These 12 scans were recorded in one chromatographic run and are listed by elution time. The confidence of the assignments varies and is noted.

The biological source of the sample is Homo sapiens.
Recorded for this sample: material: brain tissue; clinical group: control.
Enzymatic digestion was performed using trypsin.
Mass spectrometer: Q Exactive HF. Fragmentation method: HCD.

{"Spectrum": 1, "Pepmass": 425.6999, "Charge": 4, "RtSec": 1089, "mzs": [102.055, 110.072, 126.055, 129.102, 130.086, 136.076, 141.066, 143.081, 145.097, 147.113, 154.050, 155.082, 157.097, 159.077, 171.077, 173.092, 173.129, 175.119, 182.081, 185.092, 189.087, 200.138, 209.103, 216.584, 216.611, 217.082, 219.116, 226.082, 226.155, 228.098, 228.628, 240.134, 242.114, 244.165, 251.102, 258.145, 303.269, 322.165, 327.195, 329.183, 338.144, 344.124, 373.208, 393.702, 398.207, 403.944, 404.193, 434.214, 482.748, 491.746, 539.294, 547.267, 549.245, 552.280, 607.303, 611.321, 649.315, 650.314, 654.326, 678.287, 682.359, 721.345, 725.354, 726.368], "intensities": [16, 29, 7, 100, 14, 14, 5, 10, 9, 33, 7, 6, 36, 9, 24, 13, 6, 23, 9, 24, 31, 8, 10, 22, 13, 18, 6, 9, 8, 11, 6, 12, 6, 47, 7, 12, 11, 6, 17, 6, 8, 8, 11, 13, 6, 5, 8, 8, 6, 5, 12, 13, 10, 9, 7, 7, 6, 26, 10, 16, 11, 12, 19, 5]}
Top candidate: SPSESTEEKAN[Deamidated]GTHPK
Match probability: 0.98
Competing matches: nothing close
Marked peaks: 129.102 (y1-H2O), 244.165 (y2), 157.097 (a2), 147.113 (y1), 110.072 (imm(H)), 650.314 (y12++), 185.092 (b2), 725.354 (y7), 102.055 (imm(E)), 130.086 (y1-NH3), 547.267 (y10-H2O++), 539.294 (y5), 654.326 (y6), 226.155 (y2-H2O), 404.193 (y15++++ isotope), 482.748 (y9-H2O++), 329.183 (internal EKA), 491.746 (y9++), 403.944 (y15++++)

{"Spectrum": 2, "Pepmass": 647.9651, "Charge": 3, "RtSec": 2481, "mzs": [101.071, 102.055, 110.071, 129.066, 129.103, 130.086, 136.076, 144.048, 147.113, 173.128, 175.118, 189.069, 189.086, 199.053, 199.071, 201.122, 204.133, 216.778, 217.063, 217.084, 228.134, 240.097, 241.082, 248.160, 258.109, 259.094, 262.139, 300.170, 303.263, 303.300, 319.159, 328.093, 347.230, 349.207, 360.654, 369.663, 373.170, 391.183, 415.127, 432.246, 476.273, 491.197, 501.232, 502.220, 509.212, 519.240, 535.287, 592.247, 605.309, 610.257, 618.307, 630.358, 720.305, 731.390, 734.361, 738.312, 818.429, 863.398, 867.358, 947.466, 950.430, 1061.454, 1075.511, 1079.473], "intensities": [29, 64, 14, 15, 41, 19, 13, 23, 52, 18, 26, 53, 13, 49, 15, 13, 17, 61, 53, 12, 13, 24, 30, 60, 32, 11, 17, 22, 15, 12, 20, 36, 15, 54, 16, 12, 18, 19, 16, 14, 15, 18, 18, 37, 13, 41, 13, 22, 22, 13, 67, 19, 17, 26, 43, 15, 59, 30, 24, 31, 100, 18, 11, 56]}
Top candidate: ENHQTQEQESLVQEDK
Match probability: 0.99
Competing matches: nothing close
Marked peaks: 618.307 (y5), 102.055 (a1), 818.429 (y7), 147.113 (y1), 519.240 (y4), 129.103 (y1-H2O), 502.220 (y4-NH3), 947.466 (y8), 101.071 (imm(Q)), 731.390 (y6), 867.358 (b7), 592.247 (b5-H2O), 130.086 (y1-NH3), 391.183 (y3), 491.197 (b4-H2O), 373.170 (y3-H2O), 501.232 (y4-H2O), 262.139 (y2), 720.305 (b6-H2O), 360.654 (b6-H2O++), 738.312 (b6), 110.071 (imm(H)), 509.212 (b4), 610.257 (b5), 369.663 (b6++), 1075.511 (y9)

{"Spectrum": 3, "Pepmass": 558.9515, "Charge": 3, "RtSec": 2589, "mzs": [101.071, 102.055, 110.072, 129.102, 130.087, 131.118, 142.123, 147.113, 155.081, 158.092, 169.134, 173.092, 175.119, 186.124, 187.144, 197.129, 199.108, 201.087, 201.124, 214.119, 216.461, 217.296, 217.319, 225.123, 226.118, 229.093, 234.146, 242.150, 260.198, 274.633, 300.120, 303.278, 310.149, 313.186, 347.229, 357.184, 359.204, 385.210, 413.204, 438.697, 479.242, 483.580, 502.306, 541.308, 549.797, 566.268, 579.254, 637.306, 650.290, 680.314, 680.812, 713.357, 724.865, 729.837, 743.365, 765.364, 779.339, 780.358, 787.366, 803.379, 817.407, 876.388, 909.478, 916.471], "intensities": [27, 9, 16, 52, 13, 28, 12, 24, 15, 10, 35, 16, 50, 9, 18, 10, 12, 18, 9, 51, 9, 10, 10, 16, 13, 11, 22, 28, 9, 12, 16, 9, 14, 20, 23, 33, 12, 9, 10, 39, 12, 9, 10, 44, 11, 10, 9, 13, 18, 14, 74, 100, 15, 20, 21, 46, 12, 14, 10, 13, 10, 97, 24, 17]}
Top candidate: HNQVSAQPVPQEPSR as its M+1 isotope
Match probability: 0.99
Competing matches: nothing close
Marked peaks: 713.357 (y6), 175.119 (y1), 765.364 (b7), 357.184 (y6++), 101.071 (imm(Q)), 909.478 (y8), 110.072 (imm(H)), 310.149 (b6-H2O++), 637.306 (b6), 274.633 (b5-H2O++), 359.204 (y3), 158.092 (y1-NH3), 566.268 (b5), 102.055 (imm(E))

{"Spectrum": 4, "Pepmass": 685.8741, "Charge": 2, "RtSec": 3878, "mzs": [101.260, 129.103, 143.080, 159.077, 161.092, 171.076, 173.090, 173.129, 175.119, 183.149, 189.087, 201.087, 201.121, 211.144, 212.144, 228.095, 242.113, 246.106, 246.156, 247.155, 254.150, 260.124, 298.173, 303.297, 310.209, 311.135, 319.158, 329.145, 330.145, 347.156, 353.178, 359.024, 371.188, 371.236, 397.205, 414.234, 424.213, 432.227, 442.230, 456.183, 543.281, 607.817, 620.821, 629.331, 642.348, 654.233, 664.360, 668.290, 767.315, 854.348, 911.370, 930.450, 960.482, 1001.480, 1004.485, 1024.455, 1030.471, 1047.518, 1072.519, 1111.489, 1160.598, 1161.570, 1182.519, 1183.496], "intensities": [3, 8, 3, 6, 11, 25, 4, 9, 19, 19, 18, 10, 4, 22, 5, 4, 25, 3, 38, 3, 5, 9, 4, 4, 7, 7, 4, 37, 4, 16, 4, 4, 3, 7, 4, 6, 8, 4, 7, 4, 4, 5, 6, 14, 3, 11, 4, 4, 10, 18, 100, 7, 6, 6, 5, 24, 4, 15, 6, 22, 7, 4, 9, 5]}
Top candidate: IPLSGSNQEIR[Deamidated]R
Match probability: 0.20
Competing matches: IPLSGSNQ[Deamidated]EIRR [0.10]; IPLSGSN[Deamidated]QEIRR [0.10]
Marked peaks (best match): 211.144 (b2), 183.149 (a2), 175.119 (y1), 1047.518 (y9), 629.331 (y11++), 1160.598 (y10), 960.482 (y8), 620.821 (y11-NH3++)

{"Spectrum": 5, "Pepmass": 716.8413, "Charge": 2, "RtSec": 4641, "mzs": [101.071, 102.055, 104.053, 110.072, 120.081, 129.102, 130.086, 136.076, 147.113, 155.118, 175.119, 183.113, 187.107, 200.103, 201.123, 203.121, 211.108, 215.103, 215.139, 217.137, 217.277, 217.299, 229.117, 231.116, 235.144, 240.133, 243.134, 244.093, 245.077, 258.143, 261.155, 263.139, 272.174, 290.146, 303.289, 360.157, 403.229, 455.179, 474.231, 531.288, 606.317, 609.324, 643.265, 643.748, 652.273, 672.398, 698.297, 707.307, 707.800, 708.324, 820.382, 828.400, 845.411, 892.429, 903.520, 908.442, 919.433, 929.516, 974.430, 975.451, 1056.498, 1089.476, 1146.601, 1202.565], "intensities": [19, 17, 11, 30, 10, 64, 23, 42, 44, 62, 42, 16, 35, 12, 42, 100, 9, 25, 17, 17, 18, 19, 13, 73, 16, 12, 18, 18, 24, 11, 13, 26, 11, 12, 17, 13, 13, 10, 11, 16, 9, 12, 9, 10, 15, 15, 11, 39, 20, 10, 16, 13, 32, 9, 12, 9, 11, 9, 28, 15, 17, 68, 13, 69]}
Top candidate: VMLDEQGEQLDR
Match probability: 0.99
Competing matches: nothing close
Marked peaks: 203.121 (a2), 231.116 (b2), 1202.565 (y10), 1089.476 (y9), 175.119 (y1), 845.411 (y7), 101.071 (imm(Q)), 102.055 (imm(E)), 531.288 (y4), 360.157 (internal MLD), 403.229 (y3), 290.146 (y2), 104.053 (imm(M)), 708.324 (precursor-NH3++)

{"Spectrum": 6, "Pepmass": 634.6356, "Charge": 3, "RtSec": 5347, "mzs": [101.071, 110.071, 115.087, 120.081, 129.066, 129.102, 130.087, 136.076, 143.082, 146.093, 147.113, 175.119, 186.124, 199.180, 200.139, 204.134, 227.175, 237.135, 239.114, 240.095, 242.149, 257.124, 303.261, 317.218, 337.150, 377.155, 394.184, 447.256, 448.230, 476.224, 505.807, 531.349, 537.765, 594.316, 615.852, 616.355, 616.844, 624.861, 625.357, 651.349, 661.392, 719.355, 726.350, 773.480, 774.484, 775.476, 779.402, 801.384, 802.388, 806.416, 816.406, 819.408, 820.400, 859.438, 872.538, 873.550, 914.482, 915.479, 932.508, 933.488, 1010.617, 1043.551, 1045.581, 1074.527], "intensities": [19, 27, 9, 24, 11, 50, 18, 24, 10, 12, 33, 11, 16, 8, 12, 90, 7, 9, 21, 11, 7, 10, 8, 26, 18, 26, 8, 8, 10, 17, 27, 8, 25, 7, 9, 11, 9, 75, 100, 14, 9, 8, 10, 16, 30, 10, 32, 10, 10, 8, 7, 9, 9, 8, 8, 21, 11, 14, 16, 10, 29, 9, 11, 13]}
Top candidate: AAVN[Deamidated]GYSGSDTVGAGFTQAK
Match probability: 0.90
Competing matches: nothing close
Marked peaks: 129.102 (y1-H2O), 147.113 (y1), 779.402 (y8), 120.081 (imm(F)), 136.076 (imm(Y)), 101.071 (imm(Q)), 130.087 (y1-NH3), 651.349 (y6), 200.139 (y2-H2O), 143.082 (b2), 115.087 (a2), 447.256 (y4), 242.149 (b3)

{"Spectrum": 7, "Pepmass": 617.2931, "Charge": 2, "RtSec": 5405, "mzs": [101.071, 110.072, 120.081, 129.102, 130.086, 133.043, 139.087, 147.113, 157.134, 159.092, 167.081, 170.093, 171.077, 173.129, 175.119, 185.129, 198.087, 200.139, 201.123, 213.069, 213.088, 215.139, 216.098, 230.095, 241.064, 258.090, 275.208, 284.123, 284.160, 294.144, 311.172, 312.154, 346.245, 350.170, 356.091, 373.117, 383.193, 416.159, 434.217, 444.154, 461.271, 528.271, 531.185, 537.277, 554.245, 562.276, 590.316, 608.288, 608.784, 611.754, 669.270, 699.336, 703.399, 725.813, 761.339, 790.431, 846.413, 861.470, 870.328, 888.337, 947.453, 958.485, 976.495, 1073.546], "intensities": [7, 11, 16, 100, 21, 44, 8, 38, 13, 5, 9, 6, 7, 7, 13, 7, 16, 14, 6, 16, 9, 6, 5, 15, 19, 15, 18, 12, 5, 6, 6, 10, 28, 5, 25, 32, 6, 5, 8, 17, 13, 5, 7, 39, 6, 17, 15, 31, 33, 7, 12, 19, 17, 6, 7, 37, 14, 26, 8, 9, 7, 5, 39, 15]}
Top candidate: C[Carbamidomethyl]PDASLEDAKK
Match probability: 0.99
Competing matches: nothing close
Marked peaks: 129.102 (y1-H2O), 133.043 (a1), 976.495 (y9), 537.277 (y10++), 147.113 (y1), 790.431 (y7), 608.784 (precursor-NH3++), 373.117 (b3), 608.288 (precursor-H2O++), 346.245 (y3), 861.470 (y8), 130.086 (y1-NH3), 275.208 (y2), 703.399 (y6), 444.154 (b4), 258.090 (b2), 1073.546 (y10), 590.316 (y5), 230.095 (a2), 200.139 (internal AK), 461.271 (y4), 284.123 (internal PDA), 888.337 (b8), 213.088 (internal PD), 870.328 (b8-H2O), 173.129 (internal SL-CO), 531.185 (b5), 201.123 (internal SL), 958.485 (y9-H2O), 416.159 (a4), 528.271 (y10-H2O++)

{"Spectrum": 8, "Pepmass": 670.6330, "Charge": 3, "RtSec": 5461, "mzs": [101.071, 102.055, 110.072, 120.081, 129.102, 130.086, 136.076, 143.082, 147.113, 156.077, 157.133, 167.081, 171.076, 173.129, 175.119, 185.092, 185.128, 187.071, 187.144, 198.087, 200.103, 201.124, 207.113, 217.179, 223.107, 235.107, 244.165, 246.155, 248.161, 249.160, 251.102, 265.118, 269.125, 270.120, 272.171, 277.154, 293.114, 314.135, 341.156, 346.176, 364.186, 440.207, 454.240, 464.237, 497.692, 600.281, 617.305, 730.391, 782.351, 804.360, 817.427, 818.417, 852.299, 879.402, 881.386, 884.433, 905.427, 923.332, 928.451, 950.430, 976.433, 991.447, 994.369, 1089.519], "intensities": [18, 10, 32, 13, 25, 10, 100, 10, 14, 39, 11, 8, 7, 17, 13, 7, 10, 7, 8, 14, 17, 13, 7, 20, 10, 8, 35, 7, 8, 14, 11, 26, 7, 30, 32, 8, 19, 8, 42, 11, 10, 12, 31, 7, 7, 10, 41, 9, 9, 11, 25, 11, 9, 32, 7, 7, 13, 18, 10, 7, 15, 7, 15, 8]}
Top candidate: YEGSGEDGGAAAQSLYIANH
Match probability: 0.99
Competing matches: nothing close
Marked peaks: 136.076 (imm(Y)), 341.156 (y3), 617.305 (y5), 156.077 (y1), 110.072 (imm(H)), 454.240 (y4), 270.120 (y2), 265.118 (a2), 817.427 (y7), 293.114 (b2), 923.332 (b10), 101.071 (imm(Q)), 173.129 (internal SL-CO), 200.103 (internal AQ), 994.369 (b11), 249.160 (internal LY-CO), 201.124 (internal SL), 157.133 (internal IA-CO), 346.176 (internal SLY-H2O), 185.128 (internal IA), 600.281 (y5-NH3), 143.082 (internal AA), 928.451 (y8-NH3), 102.055 (imm(E)), 364.186 (internal SLY), 852.299 (b9), 730.391 (y6), 277.154 (internal LY), 464.237 (y8-H2O++), 187.071 (internal EG)

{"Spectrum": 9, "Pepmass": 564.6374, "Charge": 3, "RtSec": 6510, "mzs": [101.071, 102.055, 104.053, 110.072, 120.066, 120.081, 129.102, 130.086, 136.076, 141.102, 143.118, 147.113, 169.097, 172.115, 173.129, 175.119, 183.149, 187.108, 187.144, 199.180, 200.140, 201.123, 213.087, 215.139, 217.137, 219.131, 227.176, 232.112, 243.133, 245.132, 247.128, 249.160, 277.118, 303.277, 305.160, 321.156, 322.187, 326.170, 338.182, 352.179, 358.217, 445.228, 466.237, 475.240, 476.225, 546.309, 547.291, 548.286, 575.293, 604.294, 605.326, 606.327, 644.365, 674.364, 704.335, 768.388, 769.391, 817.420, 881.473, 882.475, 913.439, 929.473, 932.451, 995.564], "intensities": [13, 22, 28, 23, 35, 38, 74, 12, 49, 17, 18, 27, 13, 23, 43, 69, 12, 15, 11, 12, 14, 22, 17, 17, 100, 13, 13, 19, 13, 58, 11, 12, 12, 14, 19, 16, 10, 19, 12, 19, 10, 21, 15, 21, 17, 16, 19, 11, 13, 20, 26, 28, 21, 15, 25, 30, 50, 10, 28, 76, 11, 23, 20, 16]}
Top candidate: QQVHVELDVAKPDLT
Match probability: 0.85
Competing matches: nothing close
Marked peaks: 120.066 (y1), 704.335 (b6-NH3), 110.072 (imm(H)), 102.055 (y1-H2O), 644.365 (y6), 445.228 (y4), 475.240 (b8++), 932.451 (b8-NH3), 326.170 (internal PDL), 352.179 (b6-H2O++), 215.139 (y2-H2O), 476.225 (b4-NH3), 466.237 (b8-H2O++), 101.071 (a1), 575.293 (b5-NH3), 338.182 (b3-H2O), 247.128 (b4++), 817.420 (b7-NH3)

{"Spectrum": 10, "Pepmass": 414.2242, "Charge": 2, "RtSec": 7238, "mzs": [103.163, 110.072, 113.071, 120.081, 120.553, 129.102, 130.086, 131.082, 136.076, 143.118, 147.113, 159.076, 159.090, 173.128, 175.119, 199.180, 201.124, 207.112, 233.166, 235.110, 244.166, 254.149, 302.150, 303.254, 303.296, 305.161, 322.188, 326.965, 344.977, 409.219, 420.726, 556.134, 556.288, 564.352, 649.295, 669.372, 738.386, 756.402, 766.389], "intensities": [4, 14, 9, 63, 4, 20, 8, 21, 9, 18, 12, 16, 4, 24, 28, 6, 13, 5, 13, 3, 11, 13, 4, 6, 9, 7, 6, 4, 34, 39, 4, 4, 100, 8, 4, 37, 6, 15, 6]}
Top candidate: ASLFSFR
Match probability: 0.99
Competing matches: nothing close
Marked peaks: 556.288 (y4), 120.081 (imm(F)), 409.219 (y3), 669.372 (y5), 175.119 (y1), 173.128 (internal SL-CO), 131.082 (a2), 159.076 (b2), 756.402 (y6), 201.124 (internal SL), 254.149 (b3-H2O), 244.166 (a3), 305.161 (y2-NH3), 738.386 (y6-H2O), 322.188 (y2)

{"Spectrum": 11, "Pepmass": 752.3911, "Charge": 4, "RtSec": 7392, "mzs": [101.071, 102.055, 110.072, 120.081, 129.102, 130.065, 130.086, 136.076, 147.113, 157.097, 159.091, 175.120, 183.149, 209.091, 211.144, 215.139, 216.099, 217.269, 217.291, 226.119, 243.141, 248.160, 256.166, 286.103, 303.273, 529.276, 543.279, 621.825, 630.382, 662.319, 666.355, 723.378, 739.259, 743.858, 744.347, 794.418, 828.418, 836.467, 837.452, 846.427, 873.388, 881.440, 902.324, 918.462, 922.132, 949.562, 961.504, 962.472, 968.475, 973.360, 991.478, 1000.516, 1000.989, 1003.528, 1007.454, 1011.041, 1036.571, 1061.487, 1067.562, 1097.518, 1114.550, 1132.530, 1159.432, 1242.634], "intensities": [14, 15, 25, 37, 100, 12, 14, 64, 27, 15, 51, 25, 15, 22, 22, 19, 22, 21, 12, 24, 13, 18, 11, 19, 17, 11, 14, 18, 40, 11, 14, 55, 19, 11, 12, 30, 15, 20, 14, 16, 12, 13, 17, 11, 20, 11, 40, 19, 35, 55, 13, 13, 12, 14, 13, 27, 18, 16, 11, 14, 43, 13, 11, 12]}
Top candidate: NKDEEEKLVSN[Deamidated]NILHNQQELPTALTK
Match probability: 0.25
Competing matches: NKDEEEKLVSNN[Deamidated]ILHNQQELPTALTK [0.25]; NKDEEEKLVSNNILHN[Deamidated]QQELPTALTK [0.25]
Marked peaks (best match): 129.102 (y1-H2O), 961.504 (y17++), 630.382 (y6), 968.475 (b8-H2O), 1011.041 (y18++), 147.113 (y1), 110.072 (imm(H)), 226.119 (b2-NH3), 922.132 (y24+++), 248.160 (y2), 102.055 (imm(E)), 130.086 (y1-NH3), 101.071 (imm(Q)), 543.279 (b9++), 243.141 (b2), 1132.530 (b19++), 873.388 (b7), 1067.562 (y19++)

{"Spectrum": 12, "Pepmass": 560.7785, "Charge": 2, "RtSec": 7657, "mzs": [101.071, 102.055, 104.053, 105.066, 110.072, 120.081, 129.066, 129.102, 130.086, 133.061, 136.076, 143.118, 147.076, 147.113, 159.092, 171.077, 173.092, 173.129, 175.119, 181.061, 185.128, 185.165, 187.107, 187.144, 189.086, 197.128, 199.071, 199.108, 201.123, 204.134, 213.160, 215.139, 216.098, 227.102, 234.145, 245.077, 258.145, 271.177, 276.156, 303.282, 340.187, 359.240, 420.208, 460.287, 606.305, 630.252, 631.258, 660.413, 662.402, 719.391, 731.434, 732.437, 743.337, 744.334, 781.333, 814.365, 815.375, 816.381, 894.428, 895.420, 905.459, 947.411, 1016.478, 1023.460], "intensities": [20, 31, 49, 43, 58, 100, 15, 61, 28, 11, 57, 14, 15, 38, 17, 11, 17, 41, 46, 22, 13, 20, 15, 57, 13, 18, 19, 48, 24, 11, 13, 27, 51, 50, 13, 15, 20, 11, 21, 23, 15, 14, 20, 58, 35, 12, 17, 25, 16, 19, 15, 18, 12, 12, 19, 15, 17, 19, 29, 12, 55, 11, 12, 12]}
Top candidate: SQGEISVGESK
Match probability: 0.99
Competing matches: nothing close
Marked peaks: 129.102 (y1-H2O), 905.459 (y9), 216.098 (b2), 147.113 (y1), 606.305 (y6), 102.055 (imm(E)), 130.086 (y1-NH3), 101.071 (imm(Q)), 420.208 (y4), 199.071 (b2-NH3), 719.391 (y7), 234.145 (y2), 1016.478 (y10-NH3)